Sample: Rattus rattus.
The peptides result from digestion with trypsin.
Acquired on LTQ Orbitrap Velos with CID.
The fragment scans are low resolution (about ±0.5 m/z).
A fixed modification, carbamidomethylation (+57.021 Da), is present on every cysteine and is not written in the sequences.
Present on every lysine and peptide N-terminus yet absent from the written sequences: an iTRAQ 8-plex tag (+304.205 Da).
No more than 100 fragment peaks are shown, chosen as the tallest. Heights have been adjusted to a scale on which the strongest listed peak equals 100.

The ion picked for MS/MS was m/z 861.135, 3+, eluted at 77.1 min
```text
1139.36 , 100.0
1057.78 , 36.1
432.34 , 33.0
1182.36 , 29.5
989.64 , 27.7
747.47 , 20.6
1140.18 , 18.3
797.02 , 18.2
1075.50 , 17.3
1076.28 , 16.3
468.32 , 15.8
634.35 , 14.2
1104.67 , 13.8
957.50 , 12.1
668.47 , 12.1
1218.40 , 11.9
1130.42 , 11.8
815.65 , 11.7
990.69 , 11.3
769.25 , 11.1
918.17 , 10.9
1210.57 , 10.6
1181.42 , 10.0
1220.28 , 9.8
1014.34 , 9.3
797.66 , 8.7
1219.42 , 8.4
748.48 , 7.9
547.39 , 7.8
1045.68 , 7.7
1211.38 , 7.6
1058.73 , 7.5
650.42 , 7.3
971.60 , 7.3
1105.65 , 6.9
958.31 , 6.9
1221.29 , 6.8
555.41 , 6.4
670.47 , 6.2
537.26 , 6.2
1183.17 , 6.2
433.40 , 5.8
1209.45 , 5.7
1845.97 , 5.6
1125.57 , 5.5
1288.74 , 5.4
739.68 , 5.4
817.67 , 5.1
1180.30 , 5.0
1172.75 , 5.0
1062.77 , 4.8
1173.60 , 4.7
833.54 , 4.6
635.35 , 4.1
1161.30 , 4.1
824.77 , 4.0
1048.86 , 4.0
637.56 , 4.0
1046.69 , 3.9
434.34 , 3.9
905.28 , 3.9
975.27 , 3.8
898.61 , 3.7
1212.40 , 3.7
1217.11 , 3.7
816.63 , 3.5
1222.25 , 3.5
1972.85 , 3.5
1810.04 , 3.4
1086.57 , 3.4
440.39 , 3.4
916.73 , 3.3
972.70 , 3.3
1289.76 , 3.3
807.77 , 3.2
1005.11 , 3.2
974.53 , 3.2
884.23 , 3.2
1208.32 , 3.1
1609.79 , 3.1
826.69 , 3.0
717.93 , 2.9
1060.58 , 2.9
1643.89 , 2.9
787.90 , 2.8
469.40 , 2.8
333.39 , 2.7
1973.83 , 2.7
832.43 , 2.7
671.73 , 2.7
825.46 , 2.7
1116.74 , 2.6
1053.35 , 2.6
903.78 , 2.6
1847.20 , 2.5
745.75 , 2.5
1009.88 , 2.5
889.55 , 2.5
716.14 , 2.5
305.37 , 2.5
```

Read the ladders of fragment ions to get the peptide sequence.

With a charge of 3+, the precursor at m/z 861.135 amounts to 2580.383 Da as a neutral molecule.

y ladder from the C-terminus, baseline water + proton = 19.018:
y? 333.39: +314.37 = a mass that would fit Q + W
y? 432.34: +98.95 = V
y? 547.39: +115.05 = D
y? 634.35: +86.96 = S
y? 747.47: +113.12 = L/I
y? 989.64: +242.17 = a mass that would fit E + L/I, or N + Q
y? 1104.67: +115.03 = D
End of the y ladder to MH+: 1476.72 = a gap that this step does not resolve

The b-ion series, read from the N-terminus, with a start of 1.007 (one proton):
b1 468.32: +467.31 = Y with the terminal +304.21
b2 555.41: +87.09 = S
b3 668.47: +113.06 = L/I
b4 815.65: +147.18 = F
b5 916.73: +101.08 = T
b6 1045.68: +128.95 = E

Across the two ladders, b 1045.68 to the complement of y 1104.67: 432.05 = K(+304.21)

Reading, N- to C-terminus: YSLFTEKD[242.17 Da]LSDV[314.37 Da] (unresolved stretches are given as masses). I and L are not distinguished.

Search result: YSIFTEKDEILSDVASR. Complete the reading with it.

242.17 Da is EI, whose residues add up to 242.127.
314.37 Da is ASR, whose residues add up to 314.170.
The whole peptide comes to 2580.390 Da, against 2580.383 measured.

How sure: confident
Assignments:
333.39 y3
432.34 y4
547.39 y5
634.35 y6
747.47 y7
989.64 y9
1104.67 y10
769.25 y11^2
833.54 y12^2
884.23 y13^2
957.50 y14^2
1014.34 y15^2
1057.78 y16^2
468.32 b1
555.41 b2
668.47 b3
815.65 b4
916.73 b5
1045.68 b6
797.02 b8^2
918.17 b10^2
974.53 b11^2
1075.50 b13^2
971.60 y9-18
1086.57 y10-18
650.42 b3-18
898.61 b5-18
440.39 a1
433.40 y4 13C
469.40 b1 13C
635.35 y6 13C
748.48 y7 13C
816.63 b4 13C
972.70 y9-18 13C
990.69 y9 13C
1046.69 b6 13C
1105.65 y10 13C